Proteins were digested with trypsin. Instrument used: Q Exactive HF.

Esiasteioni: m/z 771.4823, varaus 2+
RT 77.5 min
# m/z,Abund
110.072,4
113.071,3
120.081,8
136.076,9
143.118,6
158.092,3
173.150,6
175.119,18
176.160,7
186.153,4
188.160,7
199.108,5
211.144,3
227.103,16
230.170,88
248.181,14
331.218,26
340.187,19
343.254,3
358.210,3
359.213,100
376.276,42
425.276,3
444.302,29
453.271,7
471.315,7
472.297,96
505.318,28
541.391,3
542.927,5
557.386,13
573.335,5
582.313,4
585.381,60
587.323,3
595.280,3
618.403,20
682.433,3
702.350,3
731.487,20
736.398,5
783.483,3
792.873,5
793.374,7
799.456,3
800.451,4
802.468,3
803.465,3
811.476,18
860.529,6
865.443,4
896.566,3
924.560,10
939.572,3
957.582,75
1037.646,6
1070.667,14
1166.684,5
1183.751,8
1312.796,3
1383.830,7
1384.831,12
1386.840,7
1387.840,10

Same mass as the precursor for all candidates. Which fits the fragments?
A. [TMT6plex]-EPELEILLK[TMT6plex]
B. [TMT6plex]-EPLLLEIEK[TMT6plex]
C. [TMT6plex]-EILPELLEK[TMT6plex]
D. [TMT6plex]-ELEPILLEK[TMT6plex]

C

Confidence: very high
Fragment matches: 359.21 b1, 472.30 b2, 230.17 whole tag, 957.58 y6, 585.38 b3, 376.28 y1, 444.30 a2, 505.32 y2, 331.22 a1, 618.40 y3, 731.49 y4, 340.19 int(LPE), 811.48 b5, 227.10 int(PE), 1070.67 y7, 557.39 a3, 924.56 b6, 1183.75 y8, 453.27 int(ILPE), 860.53 y5, 1037.65 b7, 199.11 int(PE-CO), 1166.68 b8, 582.31 int(PELLE), 783.48 a5, 211.14 int(LP), 896.57 a6, 939.57 y6-H2O, 682.43 b4